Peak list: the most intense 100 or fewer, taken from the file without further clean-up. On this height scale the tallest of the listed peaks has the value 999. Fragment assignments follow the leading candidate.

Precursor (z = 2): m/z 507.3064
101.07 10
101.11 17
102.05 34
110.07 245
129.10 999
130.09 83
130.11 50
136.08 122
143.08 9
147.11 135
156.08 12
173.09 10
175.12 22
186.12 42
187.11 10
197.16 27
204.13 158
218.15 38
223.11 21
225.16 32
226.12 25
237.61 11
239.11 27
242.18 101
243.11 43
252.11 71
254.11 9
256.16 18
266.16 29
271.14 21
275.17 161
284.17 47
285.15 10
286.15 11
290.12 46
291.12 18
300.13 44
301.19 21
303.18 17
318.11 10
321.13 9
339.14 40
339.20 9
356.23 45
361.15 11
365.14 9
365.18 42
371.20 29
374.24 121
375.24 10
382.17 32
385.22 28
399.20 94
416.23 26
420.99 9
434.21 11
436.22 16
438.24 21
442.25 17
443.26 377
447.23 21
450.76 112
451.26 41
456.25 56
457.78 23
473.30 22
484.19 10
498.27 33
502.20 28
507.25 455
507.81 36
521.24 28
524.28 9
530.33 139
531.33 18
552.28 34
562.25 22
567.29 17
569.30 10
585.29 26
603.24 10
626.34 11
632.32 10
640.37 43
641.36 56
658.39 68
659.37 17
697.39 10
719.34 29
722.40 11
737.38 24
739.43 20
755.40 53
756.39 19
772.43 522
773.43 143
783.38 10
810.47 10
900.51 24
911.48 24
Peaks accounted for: y1 +K (147.11), y2 +G (204.13), y3 +A (275.17), y4 +V (374.24), y5 +V (473.30), y6 +G (530.33), y7 +Q (658.39), y8 +N (772.43), y9^2 +K (450.76), b2 +LK (242.18), b3 +N (356.23), b6 +QGV (640.37), b8 +VA (810.47), y1-H2O (129.10), y1-NH3 (130.09), y2-H2O (186.12), y2-NH3 (187.11), y7-NH3 (641.36), y8-NH3 (755.40), y9-NH3^2 (442.25), b2-NH3 (225.16), b3-NH3 (339.20), b5-NH3 (524.28), int(GVV) (256.16), int(QGV) (285.15), int(NQG) (300.13), int(KNQ) (371.20), int(NQGV) (399.20), Q immonium (101.07), K immonium (101.11), y1-H2O isotope (130.11), y4 isotope (375.24), y9^2 isotope (451.26), y6 isotope (531.33), y8 isotope (773.43)
Proposed sequence: LKNQGVVAGK [secure, 99%]
Mods: none
Formula: C44H80N14O13
Share of listed intensity explained: 57%
Backbone bonds with an ion: 9 of 9
Precursor neutral mass: 1012.598 Da
Residues whose order the peaks leave open: none

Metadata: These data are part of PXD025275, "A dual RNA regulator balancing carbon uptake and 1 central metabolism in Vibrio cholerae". Sample source (organism): Vibrio cholerae O1 biovar El Tor str. N16961. Sample conditions: material: cell lysate immunoprecipitate; genotype: wild type with SPA-tagged vcdP over-expression plasmid; treatment: anti-FLAG pull-down; medium: LB; time: mid-log phase. The peptides result from digestion with trypsin. Spectra were acquired by HCD fragmentation; the instrument was Q Exactive Plus.